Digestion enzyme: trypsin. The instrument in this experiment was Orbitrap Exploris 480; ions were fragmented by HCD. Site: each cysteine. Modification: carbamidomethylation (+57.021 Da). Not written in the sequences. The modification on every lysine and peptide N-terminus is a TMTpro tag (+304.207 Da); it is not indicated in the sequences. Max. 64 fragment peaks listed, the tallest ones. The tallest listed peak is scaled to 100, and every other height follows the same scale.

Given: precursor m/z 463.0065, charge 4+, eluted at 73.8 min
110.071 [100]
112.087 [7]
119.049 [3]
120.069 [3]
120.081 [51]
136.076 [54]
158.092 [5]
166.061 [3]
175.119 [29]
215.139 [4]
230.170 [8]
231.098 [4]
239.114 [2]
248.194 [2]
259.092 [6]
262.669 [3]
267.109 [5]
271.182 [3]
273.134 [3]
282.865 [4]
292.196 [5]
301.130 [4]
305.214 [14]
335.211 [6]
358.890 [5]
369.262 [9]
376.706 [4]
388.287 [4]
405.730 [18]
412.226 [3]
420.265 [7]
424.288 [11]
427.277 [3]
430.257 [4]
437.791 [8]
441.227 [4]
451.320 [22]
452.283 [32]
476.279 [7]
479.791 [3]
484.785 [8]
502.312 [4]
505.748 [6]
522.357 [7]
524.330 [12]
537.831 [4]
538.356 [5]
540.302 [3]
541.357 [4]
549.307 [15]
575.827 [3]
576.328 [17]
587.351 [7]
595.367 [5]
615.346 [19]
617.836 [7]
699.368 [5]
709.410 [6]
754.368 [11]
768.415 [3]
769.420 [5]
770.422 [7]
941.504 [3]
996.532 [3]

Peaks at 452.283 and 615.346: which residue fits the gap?
The difference is 163.063, which corresponds to tyrosine (Y), residue mass 163.063.

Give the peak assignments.
  110.071 immonium H
  112.087 immonium R-NH3
  120.081 immonium F
  136.076 immonium Y
  158.092 y1-NH3
  175.119 y1
  231.098 internal-EE-CO
  239.114 internal-HE-CO
  259.092 internal-EE
  262.669 y4-NH3(2+)
  267.109 internal-HE
  271.182 y4(2+)
  273.134 internal-YH-CO
  301.130 internal-YH
  305.214 cleaved tag
  376.706 b3(2+)
  412.226 y10(3+)
  420.265 y7(2+)
  424.288 a1
  427.277 y3-NH3
  441.227 b4(2+)
  452.283 b1
  484.785 y8(2+)
  505.748 b5(2+)
  524.330 y4-NH3
  540.302 y9-H2O(2+)
  541.357 y4
  549.307 y9(2+)
  587.351 a2
  595.367 y5-NH3
  615.346 b2
  617.836 y10(2+)
  699.368 y11(2+)
  709.410 y6-NH3

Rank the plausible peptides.
FYHEELNAPIRR
Confidence: 99%

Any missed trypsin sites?
Missed cleavages: 1; C-terminal to R11.

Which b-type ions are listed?
b1, b2, b3, b4 and b5.